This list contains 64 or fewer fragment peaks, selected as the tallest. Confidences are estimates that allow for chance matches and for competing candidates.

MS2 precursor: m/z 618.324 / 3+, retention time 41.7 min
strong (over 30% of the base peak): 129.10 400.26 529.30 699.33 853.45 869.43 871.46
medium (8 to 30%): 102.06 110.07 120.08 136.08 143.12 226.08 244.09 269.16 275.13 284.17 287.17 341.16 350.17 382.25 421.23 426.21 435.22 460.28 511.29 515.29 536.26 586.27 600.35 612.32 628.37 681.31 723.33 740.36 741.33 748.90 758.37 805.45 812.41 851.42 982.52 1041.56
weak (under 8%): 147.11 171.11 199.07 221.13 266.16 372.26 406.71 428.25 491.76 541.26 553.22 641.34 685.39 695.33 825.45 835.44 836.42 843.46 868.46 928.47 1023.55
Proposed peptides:
1. ENLSKGELIGIYDHHK | 0.99
Formula: C82H129N23O26
Calculated mass: 1851.9479 Da
Backbone bonds with an ion: 12 of 15
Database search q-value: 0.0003
Protein: inorganic diphosphatase (C3Y92_11915, A0A4P6HRG7)
Measured neutral mass: 1851.950 Da
Peaks accounted for: 102.06 a(1), 110.07 H immonium, 129.10 y(1)-H2O, 136.08 Y immonium, 143.12 int IG-CO, 147.11 y(1), 171.11 int IG, 226.08 b(2)-H2O, 244.09 b(2), 266.16 y(2)-H2O, 275.13 int HH, 284.17 y(2), 341.16 y(5)-H2O++, 350.17 y(5)++, 406.71 y(6)++, 421.23 y(3), 426.21 y(7)-H2O++, 428.25 int KGEL, 435.22 y(7)++, 491.76 y(8)++, 536.26 y(4), 553.22 int YDHH, 612.32 precursor-H2O+++, 641.34 y(11)++, 681.31 y(5)-H2O, 699.33 y(5), 740.36 b(7)-H2O, 741.33 b(7)-NH3, 748.90 y(13)++, 758.37 b(7), 805.45 y(14)++, 812.41 y(6), 843.46 a(8), 851.42 y(7)-H2O, 853.45 b(8)-H2O, 869.43 y(7), 871.46 b(8), 982.52 y(8), 1023.55 b(10)-H2O, 1041.56 b(10)

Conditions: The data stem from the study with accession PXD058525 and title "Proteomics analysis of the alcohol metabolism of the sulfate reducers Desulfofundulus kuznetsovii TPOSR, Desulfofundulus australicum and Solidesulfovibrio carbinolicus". Sample details: material: cells; genotype: wild type; treatment: electron donor: methanol; dose: 20 mM; medium: sulfate basal medium with cobalt and vitamin B12; time: mid-exponential phase. The digestion used trypsin. MS/MS on Orbitrap Exploris 480, fragmentation by HCD.